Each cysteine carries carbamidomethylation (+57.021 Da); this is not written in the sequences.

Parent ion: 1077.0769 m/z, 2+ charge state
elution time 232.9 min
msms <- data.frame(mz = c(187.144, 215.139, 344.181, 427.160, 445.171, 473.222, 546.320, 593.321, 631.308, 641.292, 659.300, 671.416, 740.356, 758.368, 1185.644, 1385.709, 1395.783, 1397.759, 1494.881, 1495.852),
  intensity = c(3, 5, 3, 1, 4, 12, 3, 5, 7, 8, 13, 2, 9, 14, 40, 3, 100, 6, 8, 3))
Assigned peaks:
  187.144 a2
  215.139 b2
  344.181 b3
  427.160 internal-EEW-H2O
  445.171 internal-EEW
  473.222 b4
  546.320 y5
  593.321 y12++
  631.308 a5
  641.292 b5-H2O
  659.300 b5
  740.356 b6-H2O
  758.368 b6
  1185.644 y12
  1395.783 y14
Match: TLEEWVPIPGSVDAIAQLSK 90%
Mods: none
Elemental formula: C98H157N23O31
Calculated mass: 2152.1416 Da
Error: -1.1 ppm
Share of listed intensity explained: 91%
Cleavages seen: 7 of 19
Source protein: D-glycero-beta-D-manno-heptose-1,7-bisphosphate 7-phosphatase (gmhB, Q88RS0)
Position in protein: 22-41
Species: Pseudomonas putida
Observed mass: 2152.139 Da
Order not fixed by the main ion series: T1-L2, P7-I8, P9-I15, A16-K20

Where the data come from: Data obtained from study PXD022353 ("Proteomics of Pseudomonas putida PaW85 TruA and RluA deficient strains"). Taxon: Pseudomonas putida KT2440. Recorded for this sample: strain: PaW85 (KT2440 isogenic); material: whole cells; genotype: truA deletion; medium: M9 glucose + casamino acids; time: mid-log phase. Digestion was done with trypsin. The experiment used LTQ Orbitrap XL as its mass spectrometer.